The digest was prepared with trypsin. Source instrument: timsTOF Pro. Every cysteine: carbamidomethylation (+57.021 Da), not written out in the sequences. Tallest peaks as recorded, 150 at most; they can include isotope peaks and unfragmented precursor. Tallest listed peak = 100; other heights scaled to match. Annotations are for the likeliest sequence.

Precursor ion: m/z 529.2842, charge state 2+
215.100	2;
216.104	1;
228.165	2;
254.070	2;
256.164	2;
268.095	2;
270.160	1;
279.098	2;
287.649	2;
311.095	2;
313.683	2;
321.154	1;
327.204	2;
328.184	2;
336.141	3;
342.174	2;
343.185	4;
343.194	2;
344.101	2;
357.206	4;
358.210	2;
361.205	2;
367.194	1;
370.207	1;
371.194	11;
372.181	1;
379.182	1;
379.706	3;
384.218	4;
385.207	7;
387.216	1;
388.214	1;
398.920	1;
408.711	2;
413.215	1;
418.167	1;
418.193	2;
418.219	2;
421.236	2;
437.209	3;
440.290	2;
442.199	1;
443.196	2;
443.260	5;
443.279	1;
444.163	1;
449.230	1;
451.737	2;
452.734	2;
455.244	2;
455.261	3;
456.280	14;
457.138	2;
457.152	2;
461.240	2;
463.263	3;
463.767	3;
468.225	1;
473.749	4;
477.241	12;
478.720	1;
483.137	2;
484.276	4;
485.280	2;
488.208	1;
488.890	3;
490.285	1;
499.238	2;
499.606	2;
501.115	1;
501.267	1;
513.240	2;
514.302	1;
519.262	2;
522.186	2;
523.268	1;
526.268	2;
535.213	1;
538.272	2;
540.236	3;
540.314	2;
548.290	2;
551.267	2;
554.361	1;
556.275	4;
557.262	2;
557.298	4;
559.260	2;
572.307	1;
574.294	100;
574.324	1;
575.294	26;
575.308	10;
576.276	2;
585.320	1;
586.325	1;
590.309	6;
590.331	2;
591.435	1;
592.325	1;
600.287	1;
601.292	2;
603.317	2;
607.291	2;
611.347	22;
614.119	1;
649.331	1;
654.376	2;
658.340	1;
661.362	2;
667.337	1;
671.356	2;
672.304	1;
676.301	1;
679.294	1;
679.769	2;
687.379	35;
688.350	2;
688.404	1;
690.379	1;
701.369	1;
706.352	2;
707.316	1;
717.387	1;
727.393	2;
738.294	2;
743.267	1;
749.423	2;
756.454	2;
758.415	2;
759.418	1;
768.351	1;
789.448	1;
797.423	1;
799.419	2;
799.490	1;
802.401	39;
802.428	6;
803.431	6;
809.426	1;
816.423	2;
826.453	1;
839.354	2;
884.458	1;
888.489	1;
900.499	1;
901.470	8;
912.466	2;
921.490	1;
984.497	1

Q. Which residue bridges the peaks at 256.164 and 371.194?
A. Gap of 115.030 observed, consistent with residue mass 115.027 for asparagine (N) with deamidation.

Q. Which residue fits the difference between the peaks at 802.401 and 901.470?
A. The spacing comes out at 99.069. That corresponds to valine (V), residue mass 99.068.

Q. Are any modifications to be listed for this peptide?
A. Yes, it has deamidation on N4.

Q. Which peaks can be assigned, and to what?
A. 477.241 [y5], 574.294 [y6 +P], 287.649 [y6 2+], 687.379 [y7 +L], 802.401 [y8 +N(+0.98)], 901.470 [y9 +V], 256.164 [b3 +GVV], 371.194 [b4 +N(+0.98)], 484.276 [b5 +L], 556.275 [y6-H2O], 557.262 [y6-NH3], 884.458 [y9-NH3], 343.194 [a4], 456.280 [a5], 328.184 [internal-VN(+0.98)L], 485.280 [b5 isotope], 575.294 [y6 isotope]

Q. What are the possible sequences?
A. GVVN(+0.98)LPSGTGR - confident, 99%

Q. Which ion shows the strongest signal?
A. Identity of m/z 574.294: y6 - the last 6 residues (PSGTGR), charge 1+.

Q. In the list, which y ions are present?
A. y5, y6, y7, y8 and y9.

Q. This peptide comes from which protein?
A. Large ribosomal subunit protein uL1 (rplA, B8H0P3), residues 59 to 69.